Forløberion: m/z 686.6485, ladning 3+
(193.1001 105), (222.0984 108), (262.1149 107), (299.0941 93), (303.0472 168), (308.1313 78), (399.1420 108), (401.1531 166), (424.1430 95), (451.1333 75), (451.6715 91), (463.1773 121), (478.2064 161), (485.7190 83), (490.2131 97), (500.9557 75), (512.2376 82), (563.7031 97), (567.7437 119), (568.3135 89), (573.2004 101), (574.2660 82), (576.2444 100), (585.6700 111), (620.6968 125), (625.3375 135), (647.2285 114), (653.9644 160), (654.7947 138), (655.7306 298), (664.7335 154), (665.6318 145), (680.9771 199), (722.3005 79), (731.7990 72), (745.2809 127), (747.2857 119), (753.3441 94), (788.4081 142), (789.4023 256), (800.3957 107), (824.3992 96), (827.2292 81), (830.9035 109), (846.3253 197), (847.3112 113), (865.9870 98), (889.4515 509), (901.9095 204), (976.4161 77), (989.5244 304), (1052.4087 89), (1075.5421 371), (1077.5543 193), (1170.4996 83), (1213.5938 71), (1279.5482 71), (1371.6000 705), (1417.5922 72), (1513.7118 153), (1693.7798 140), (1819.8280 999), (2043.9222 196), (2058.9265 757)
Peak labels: 399.1420 (b3), 576.2444 (b9-H2O++), 625.3375 (y5), 680.9771 (precursor-NH3+++), 788.4081 (y6), 846.3253 (b6), 889.4515 (y7), 901.9095 (y14-NH3++), 1052.4087 (b8-H2O), 1075.5421 (y9), 1819.8280 (y14)
Top hit: THC(cam)FNWHSVTYEHALR (highly likely)
Formula: C92H128N28O25S
Precursor error: -4.3 ppm
Bonds covered: 7 of 15
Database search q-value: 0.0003
Observed mass: 2056.924 Da

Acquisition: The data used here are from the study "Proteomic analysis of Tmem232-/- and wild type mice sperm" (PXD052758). Organism of origin: Mus musculus. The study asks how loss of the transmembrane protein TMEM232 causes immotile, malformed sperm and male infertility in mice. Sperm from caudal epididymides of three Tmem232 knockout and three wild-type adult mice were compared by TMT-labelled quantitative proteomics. Peptides were generated by digestion with trypsin. Instrument of acquisition: timsTOF Pro. Note that fragments of known charge are reported as if singly charged.